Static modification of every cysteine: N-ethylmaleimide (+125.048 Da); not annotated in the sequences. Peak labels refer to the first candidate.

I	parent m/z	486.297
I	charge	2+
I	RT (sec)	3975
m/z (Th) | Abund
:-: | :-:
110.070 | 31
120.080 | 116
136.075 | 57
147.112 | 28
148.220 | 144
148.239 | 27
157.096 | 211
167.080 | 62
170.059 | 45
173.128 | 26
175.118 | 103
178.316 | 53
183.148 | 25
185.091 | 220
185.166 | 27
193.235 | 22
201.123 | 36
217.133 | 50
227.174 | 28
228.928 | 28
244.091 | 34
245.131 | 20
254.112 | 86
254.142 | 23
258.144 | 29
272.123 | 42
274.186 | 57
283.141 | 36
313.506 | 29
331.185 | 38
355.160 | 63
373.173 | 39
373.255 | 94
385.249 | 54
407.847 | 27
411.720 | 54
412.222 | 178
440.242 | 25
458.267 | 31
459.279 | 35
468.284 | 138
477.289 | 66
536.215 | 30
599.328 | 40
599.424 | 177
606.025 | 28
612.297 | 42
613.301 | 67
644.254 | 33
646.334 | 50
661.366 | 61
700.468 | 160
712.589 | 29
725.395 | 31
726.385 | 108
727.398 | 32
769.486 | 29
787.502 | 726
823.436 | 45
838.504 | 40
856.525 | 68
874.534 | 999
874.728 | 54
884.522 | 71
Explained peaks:
m/z 157.096: a2
m/z 167.080: b2-H2O
m/z 175.118: y1
m/z 185.091: b2
m/z 227.174: int(LL)
m/z 254.112: b3-H2O
m/z 272.123: b3
m/z 274.186: y2
m/z 355.160: b4-H2O
m/z 373.173: b4
m/z 373.255: y3
m/z 385.249: y7-H2O²⁺
m/z 477.289: prec-H2O²⁺
m/z 599.424: y5
m/z 700.468: y6
m/z 769.486: y7-H2O
m/z 787.502: y7
m/z 856.525: y8-H2O
m/z 874.534: y8
Match: PSSTLLVVR, 0.99
Modifications: none
Formula: C43H78N12O13
Cleavages seen: 7 of 8
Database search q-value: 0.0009
Order taken from the database: none

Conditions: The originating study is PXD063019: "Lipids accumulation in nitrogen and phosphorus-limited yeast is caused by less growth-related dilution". Species in the dataset: Yarrowia lipolytica and Rhodotorula toruloides. Recorded for this sample: strain: IFO0880; material: cells; method: label-free data-dependent acquisition, Orbitrap Fusion Lumos. Cleavage enzyme: trypsin. For these spectra the fragmentation method was HCD.